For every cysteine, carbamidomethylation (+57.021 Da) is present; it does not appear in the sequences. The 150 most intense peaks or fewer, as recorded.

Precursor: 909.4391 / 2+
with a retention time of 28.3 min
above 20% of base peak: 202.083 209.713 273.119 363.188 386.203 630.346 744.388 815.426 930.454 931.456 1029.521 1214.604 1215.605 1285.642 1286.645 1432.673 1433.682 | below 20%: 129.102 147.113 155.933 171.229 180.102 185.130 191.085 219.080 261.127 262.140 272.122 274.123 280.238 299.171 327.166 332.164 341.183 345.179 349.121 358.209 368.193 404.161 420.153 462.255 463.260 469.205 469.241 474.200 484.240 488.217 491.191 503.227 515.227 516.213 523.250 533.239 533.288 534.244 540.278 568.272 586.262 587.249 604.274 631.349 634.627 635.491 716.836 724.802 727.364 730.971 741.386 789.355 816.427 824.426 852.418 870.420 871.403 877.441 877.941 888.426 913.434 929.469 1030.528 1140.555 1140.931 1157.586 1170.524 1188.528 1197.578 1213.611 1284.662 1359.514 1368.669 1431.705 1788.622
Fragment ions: y(1) 147.113; y(2) 262.140; y(3) 363.188; y(4) 462.255; y(5) 533.288; y(6) 630.346; y(7) 744.388; y(8) 815.426; y(9) 930.454; y(10) 1029.521; y(11) 1157.586; y(12) 1214.604; y(13) 1285.642; y(14) 1432.673; y(14)++ 716.836; b(2) 202.083; b(3) 273.119; b(4) 386.203; b(5) 533.239; b(6) 604.274; b(8) 789.355; b(9) 888.426; b(12) 1188.528; y(1)-H2O 129.102; y(3)-H2O 345.179; y(7)-NH3 727.364; y(9)-NH3 913.434; y(11)-NH3 1140.555; y(12)-NH3 1197.578; y(14)-CH4SO 1368.669; b(4)-H2O 368.193; b(5)-CH4SO 469.241; b(5)-H2O 515.227; b(5)-NH3 516.213; b(6)-CH4SO 540.278; b(6)-H2O 586.262; b(6)-NH3 587.249; b(9)-CH4SO 824.426; b(9)-H2O 870.420; b(9)-NH3 871.403; b(12)-H2O 1170.524; a(4) 358.209; precursor-CH4SO++ 877.441; internal-AI 185.130; internal-M(ox)A-CO 191.085; internal-M(ox)A 219.080; internal-IM(ox) 261.127; internal-NAI 299.171; internal-AIM(ox) 332.164; internal-M(ox)AGQ 404.161; internal-PAVTD 484.240; b(3) isotope 274.123; y(4) isotope 463.260; b(5) isotope 534.244; y(6) isotope 631.349; y(8) isotope 816.427; precursor-CH4SO++ isotope 877.941; y(9) isotope 931.456; y(10) isotope 1030.528; y(12) isotope 1215.605; y(13) isotope 1286.645; y(14) isotope 1433.682
Best hit: SNAIM(ox)AGQVN(deam)ANPAVTDK, 0.99
Calculated monoisotopic mass: 1816.8625 Da | Precursor mass error: +0.6 ppm | Intensity explained: 87% | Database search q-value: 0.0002 | From protein: C-type cytochrome (H16_A1121, Q0KCK9) | Taxon: Cupriavidus necator | Neutral mass: 1816.864 Da

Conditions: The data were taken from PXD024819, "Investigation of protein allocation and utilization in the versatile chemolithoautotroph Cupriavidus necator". organism=Cupriavidus necator H16. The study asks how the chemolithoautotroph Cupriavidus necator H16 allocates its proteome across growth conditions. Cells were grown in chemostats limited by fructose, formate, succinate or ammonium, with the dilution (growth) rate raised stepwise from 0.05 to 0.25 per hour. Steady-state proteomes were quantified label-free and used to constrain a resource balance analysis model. Sample conditions: strain: H16 (DSM 428); genome: GCA_000009285.2; material: whole cells; setting: chemostat steady state; medium: minimal medium, ammonium limitation (fructose carbon source); dilution rate: 0.25 per hour. The peptides result from digestion with trypsin. The instrument was Q Exactive HF, and the fragmentation method was HCD.